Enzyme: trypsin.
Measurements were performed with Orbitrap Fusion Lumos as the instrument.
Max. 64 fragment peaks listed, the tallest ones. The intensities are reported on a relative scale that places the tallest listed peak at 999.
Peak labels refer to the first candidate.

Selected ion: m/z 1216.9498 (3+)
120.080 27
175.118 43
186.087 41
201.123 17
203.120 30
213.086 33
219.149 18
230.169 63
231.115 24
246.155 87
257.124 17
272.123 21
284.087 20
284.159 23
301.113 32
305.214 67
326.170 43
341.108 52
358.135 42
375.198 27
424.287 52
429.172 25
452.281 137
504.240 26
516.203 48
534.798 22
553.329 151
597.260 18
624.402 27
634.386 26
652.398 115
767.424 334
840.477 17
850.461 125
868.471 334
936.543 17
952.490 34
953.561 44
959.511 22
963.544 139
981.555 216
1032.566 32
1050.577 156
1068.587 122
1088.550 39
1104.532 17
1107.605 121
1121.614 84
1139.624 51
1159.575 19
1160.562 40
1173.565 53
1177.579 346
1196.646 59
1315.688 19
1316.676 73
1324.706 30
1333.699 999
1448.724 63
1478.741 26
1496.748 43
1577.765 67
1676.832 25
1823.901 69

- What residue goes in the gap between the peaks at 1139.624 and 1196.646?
  The spacing comes out at 57.022. That corresponds to glycine (G), residue mass 57.021.

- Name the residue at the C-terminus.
  Arginine (R)

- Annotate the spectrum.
  * 120.080 = immonium F
* 175.118 = y1
* 186.087 = internal-GQ
* 201.123 = internal-TV
* 203.120 = internal-VM-CO
* 213.086 = internal-DP
* 231.115 = internal-VM
* 246.155 = y2
* 257.124 = internal-AGQ
* 272.123 = internal-GDV
* 301.113 = internal-QGD
* 305.214 = whole tag
* 358.135 = internal-GQGD
* 375.198 = y3
* 424.287 = a1
* 452.281 = b1
* 504.240 = y4
* 553.329 = b2
* 624.402 = a3
* 634.386 = b3-H2O
* 652.398 = b3
* 767.424 = b4
* 840.477 = a5
* 850.461 = b5-H2O
* 868.471 = b5
* 936.543 = y5
* 953.561 = a6
* 959.511 = internal-PEGNK[TMTpro]E
* 963.544 = b6-H2O
* 981.555 = b6
* 1032.566 = y6-H2O
* 1050.577 = y6
* 1068.587 = b7
* 1107.605 = y7
* 1121.614 = b8-H2O
* 1139.624 = b8
* 1196.646 = b9
* 1315.688 = y9-H2O
* 1316.676 = y9-NH3
* 1324.706 = b10
* 1333.699 = y9
* 1448.724 = y10
* 1478.741 = b12-H2O
* 1496.748 = b12
* 1577.765 = y11
* 1676.832 = y12
* 1823.901 = y13

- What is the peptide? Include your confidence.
  [TMTpro]-FTVDTISAGQGDVMVFVEDPEGNK[TMTpro]EEAR
Posterior probability: 0.99

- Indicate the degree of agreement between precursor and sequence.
  The error is 0.0 ppm relative to the theoretical m/z of 1216.9498.

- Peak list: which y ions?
  y1, y2, y3, y4, y5, y6, y7, y9, y10, y11, y12 and y13.